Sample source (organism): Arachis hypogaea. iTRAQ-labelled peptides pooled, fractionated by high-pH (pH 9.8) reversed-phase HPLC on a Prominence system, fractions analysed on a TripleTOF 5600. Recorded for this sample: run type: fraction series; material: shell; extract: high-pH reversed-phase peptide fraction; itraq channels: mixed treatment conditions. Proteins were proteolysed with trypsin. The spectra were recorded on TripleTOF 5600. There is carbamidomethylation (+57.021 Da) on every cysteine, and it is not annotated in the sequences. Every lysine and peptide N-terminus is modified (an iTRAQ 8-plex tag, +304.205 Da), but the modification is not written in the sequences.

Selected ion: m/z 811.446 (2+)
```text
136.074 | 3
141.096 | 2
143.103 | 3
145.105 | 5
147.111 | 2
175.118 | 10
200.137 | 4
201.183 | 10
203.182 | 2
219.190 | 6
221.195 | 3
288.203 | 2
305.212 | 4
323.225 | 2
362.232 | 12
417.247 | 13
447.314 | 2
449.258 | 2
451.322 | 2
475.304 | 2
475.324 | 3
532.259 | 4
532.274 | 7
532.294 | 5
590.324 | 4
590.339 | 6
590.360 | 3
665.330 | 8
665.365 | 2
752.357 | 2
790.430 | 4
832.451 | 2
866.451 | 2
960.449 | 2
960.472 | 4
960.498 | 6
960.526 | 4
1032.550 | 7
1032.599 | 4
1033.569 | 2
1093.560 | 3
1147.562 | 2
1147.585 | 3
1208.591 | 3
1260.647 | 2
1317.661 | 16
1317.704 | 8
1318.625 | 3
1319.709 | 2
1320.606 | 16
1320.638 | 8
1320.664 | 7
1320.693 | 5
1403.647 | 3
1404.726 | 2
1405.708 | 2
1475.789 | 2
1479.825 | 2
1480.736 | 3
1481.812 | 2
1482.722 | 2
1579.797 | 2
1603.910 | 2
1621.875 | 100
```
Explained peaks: y1 +R = 175.118; y7 = 790.430; y9 +LE = 1032.550; y10 +D = 1147.585; y11 +I = 1260.647; b1 +G = 362.232; b2 +I = 475.324; b3 +D = 590.339; b10 = 1319.709; a2 = 447.314; p = 1621.875; whole tag = 305.212
Putative peptide: GIDLESMGIVQR
Estimated confidence: 90%
Competing matches: none found
Modifications: only the fixed ones
Elemental formula: C62[13C]7H120N19[15N]O22S
Intensity explained: 42%
Cleavages seen: 6 of 11
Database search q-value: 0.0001
Order not shown by the fragments: L4-E5, S6-V10